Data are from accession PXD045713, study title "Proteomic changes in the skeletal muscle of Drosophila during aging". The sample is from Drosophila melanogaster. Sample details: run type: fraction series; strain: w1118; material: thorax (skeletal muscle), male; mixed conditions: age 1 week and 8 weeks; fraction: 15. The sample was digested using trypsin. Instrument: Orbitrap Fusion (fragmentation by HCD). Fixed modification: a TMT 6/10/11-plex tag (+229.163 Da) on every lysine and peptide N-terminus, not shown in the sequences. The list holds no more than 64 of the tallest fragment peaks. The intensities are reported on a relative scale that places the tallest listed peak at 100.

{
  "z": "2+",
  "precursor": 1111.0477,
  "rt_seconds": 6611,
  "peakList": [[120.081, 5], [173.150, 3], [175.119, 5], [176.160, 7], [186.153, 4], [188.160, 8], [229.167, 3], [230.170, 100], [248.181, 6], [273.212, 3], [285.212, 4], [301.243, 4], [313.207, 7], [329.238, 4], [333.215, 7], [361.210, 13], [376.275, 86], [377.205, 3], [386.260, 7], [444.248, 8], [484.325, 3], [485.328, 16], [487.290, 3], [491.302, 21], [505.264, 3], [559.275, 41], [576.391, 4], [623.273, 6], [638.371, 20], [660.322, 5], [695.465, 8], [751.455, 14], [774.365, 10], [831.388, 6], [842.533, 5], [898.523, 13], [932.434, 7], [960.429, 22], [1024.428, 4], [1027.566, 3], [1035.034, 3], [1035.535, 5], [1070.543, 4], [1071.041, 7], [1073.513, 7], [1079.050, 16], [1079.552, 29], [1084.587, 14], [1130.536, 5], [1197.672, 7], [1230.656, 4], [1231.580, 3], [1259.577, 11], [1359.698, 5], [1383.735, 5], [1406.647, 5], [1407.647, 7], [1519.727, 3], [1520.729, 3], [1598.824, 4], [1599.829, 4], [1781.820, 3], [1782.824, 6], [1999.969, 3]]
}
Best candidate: MM(+15.99)DTNGELGEFLFDK (low); M(+15.99)MDTNGELGEFLFDK (low)
Positional isomers that this scan does not fully resolve.
Explained peaks (top candidate):
120.081: F immonium
230.170: whole tag
333.215: a1
361.210: b1
376.275: y1
444.248: b2-CH4SO
491.302: y2
559.275: b3-CH4SO
623.273: b3
638.371: y3
660.322: b4-CH4SO
751.455: y4
774.365: b5-CH4SO
831.388: b6-CH4SO
898.523: y5
960.429: b7-CH4SO
1024.428: b7
1027.566: y6
1073.513: b8-CH4SO
1079.050: p-CH4SO(2+)
1079.552: p-CH4SO(2+) iso1
1084.587: y7
1130.536: b9-CH4SO
1197.672: y8
1259.577: b10-CH4SO
1383.735: y10
1406.647: b11-CH4SO
1407.647: b11-CH4SO iso1
1519.727: b12-CH4SO
1520.729: b12-CH4SO iso1
1598.824: y12
1599.829: y12 iso1
1781.820: b14-CH4SO
1782.824: b14-CH4SO iso1